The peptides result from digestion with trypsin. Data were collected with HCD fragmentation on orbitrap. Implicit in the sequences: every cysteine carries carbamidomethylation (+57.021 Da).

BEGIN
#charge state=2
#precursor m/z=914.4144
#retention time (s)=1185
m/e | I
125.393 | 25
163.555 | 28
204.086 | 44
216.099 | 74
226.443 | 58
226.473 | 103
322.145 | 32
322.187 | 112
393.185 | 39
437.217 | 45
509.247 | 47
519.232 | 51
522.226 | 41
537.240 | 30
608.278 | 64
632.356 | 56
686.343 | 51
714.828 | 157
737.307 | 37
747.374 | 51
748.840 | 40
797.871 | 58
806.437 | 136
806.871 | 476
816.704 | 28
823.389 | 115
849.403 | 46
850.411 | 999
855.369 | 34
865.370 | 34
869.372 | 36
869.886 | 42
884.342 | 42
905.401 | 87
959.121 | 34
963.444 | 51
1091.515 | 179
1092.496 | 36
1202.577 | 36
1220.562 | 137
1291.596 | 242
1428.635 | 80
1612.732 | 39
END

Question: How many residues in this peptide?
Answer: Number of residues: 17.

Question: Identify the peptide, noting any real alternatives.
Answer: TNPSHAEGATDDATWVR (high)

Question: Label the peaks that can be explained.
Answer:
b2	216.10
internal PSHA	393.19
a5	509.25
b5-H2O	519.23
internal PSHAE	522.23
b5	537.24
b6	608.28
y5	632.36
y13^2+	714.83
b7	737.31
y6	747.37
y15-H2O^2+	797.87
y15^2+	806.87
y16-NH3^2+	855.37
b9	865.37
precursor-H2O^2+	905.40
y8	963.44
y10	1091.52
y11	1220.56
y12	1291.60
y13	1428.64
y15	1612.73

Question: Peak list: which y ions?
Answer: y5, y6, y8, y10, y11, y12, y13 and y15.

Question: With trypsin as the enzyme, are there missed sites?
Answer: No missed cleavages.

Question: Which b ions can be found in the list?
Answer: b2, b5, b6, b7 and b9.